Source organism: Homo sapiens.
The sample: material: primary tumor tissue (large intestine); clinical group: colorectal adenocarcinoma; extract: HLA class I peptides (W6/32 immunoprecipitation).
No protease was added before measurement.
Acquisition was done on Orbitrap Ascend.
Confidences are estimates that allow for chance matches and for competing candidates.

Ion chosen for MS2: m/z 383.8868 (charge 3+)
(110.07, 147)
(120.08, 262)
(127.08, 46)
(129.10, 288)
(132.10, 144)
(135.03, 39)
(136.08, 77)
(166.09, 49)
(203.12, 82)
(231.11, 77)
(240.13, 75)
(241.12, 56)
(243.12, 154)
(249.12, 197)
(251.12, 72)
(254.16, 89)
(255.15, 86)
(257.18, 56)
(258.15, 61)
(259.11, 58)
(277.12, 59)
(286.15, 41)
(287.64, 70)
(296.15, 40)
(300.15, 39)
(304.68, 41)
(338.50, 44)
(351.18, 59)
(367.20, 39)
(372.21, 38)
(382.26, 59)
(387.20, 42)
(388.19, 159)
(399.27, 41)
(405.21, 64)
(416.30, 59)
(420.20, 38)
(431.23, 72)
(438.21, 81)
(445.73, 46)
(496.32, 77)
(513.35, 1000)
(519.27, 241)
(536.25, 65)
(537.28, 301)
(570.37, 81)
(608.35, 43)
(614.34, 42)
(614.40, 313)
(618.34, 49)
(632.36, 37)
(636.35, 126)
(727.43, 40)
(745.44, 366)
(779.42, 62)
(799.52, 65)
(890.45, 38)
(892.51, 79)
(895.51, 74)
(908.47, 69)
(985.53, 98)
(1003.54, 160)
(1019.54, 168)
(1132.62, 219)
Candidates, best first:
* KEFMTPRKL, probability 0.99
Mods: none | Precursor error: +0.8 ppm | Share of listed intensity explained: 52% | Cleavages seen: 7 of 8 | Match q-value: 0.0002 | Taxon: Homo sapiens | Neutral mass: 1148.639 Da
Labelled peaks: F immonium (120.08), y1 (132.10), b2-H2O (240.13), b2-NH3 (241.12), int EF-CO (249.12), int PR (254.16), y4 2+ (257.18), b2 (258.15), int EF-H2O (259.11), int EF (277.12), int PRK (382.26), b3-H2O (387.20), b3-NH3 (388.19), y3-NH3 (399.27), b3 (405.21), y3 (416.30), b7 2+ (445.73), y4-NH3 (496.32), y4 (513.35), b4 (536.25), y5 (614.40), y6-H2O (727.43), y6 (745.44), b7 (890.45), y7 (892.51), y8-H2O (1003.54)